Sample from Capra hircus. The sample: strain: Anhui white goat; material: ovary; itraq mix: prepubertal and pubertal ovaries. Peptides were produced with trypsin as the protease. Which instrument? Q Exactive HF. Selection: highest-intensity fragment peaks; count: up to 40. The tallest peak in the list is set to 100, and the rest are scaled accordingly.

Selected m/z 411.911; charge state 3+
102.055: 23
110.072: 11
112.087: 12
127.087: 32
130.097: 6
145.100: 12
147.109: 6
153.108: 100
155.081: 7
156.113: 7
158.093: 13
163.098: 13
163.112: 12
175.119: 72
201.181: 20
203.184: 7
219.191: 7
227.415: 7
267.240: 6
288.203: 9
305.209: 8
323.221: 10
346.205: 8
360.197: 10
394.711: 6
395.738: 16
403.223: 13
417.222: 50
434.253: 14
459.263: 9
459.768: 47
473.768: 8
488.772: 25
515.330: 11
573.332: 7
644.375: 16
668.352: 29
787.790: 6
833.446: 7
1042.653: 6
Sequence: (+304.21)-ERENLLR (0.99)
Modifications: an iTRAQ 8-plex tag on the N-terminus | Chemical formula: C45[13C]7H92N17[15N]O16 | Monoisotopic mass: 1232.7144 Da | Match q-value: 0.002 | Neutral mass: 1232.711 Da
Fragment ions: 102.055 (immonium E) | 112.087 (immonium R-NH3) | 158.093 (y1-NH3) | 175.119 (y1) | 288.203 (y2) | 360.197 (b3^2) | 417.222 (b4^2) | 434.253 (b1) | 473.768 (b5^2) | 515.330 (y4) | 573.332 (b2-NH3) | 644.375 (y5) | 833.446 (b4)